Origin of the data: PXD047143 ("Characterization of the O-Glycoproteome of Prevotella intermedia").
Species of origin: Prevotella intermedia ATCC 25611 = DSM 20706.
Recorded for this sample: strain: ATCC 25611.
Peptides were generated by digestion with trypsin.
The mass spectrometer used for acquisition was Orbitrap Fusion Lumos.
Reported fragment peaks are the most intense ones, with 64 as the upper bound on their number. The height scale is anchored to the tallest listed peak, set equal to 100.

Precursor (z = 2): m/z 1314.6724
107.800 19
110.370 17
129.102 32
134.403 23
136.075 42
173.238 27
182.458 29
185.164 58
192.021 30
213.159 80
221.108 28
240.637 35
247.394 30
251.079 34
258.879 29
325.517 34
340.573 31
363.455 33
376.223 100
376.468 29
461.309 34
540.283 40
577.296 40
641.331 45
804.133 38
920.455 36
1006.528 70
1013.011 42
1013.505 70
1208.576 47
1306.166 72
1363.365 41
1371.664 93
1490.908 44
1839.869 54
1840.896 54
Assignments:
540.28: y4
641.33: y5 +T
1371.66: y11
1839.87: y15
920.46: y15++
1013.01: y17++ +GK
1208.58: y20++ +YLD
213.16: b2 +IV
376.22: b3 +Y
129.10: y1-H2O
1013.51: y8-H2O
185.16: a2
1306.17: parent-NH3++
136.08: immonium Y
Candidate: IVYLDGKPNKEPENVQYTYMVK
Estimated probability: 90%
Modifications: none | Chemical formula: C120H186N28O36S | Theoretical neutral mass: 2627.3305 Da | Intensity explained: 52% | Bonds covered: 7 of 21 | Protein match: Signal peptidase I (D2S45_12490, A0A3R8I5K5) | Organism: Prevotella intermedia | Observed mass: 2627.330 Da